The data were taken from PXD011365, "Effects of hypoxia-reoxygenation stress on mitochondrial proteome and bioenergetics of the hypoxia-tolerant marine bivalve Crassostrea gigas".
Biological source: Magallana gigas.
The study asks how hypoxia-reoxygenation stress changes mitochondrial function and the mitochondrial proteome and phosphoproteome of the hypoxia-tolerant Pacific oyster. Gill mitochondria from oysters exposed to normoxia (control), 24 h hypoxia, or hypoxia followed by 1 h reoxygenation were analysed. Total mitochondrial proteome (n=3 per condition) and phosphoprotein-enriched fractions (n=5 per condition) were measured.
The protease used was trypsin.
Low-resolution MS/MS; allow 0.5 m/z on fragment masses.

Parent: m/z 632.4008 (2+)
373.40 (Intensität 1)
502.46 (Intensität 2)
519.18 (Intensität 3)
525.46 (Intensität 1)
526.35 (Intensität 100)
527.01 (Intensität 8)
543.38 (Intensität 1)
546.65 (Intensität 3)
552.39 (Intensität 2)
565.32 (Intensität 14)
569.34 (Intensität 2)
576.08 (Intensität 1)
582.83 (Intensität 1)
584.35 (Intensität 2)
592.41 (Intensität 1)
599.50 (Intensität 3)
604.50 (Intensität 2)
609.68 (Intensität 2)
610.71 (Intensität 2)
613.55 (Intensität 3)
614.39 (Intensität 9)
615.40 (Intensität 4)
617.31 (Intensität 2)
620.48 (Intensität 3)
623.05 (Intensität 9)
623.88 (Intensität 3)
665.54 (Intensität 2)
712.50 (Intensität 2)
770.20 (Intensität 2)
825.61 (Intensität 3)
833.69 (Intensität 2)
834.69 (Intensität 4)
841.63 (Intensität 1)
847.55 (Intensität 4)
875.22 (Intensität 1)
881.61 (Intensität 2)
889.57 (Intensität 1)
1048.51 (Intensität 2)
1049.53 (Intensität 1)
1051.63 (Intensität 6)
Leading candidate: VLPEIIPILEK (firm, 99%)
Calculated mass: 1262.7850 Da | Matched intensity: 59% | Precursor neutral mass: 1262.787 Da | Stretches of unproven order: V1-L2, P3-E4, P7-K11
Peak assignments:
373.40 (Intensität 1) (none)
502.46 (Intensität 2) (none)
519.18 (Intensität 3) (none)
525.46 (Intensität 1) (none)
526.35 (Intensität 100) (y9++)
527.01 (Intensität 8) (none)
543.38 (Intensität 1) (none)
546.65 (Intensität 3) (none)
552.39 (Intensität 2) (none)
565.32 (Intensität 14) (none)
569.34 (Intensität 2) (none)
576.08 (Intensität 1) (none)
582.83 (Intensität 1) (none)
584.35 (Intensität 2) (none)
592.41 (Intensität 1) (none)
599.50 (Intensität 3) (y5)
604.50 (Intensität 2) (none)
609.68 (Intensität 2) (none)
610.71 (Intensität 2) (none)
613.55 (Intensität 3) (none)
614.39 (Intensität 9) (none)
615.40 (Intensität 4) (none)
617.31 (Intensität 2) (none)
620.48 (Intensität 3) (none)
623.05 (Intensität 9) (p-H2O++)
623.88 (Intensität 3) (none)
665.54 (Intensität 2) (none)
712.50 (Intensität 2) (y6)
770.20 (Intensität 2) (none)
825.61 (Intensität 3) (y7)
833.69 (Intensität 2) (none)
834.69 (Intensität 4) (none)
841.63 (Intensität 1) (none)
847.55 (Intensität 4) (a8)
875.22 (Intensität 1) (none)
881.61 (Intensität 2) (none)
889.57 (Intensität 1) (none)
1048.51 (Intensität 2) (none)
1049.53 (Intensität 1) (none)
1051.63 (Intensität 6) (y9)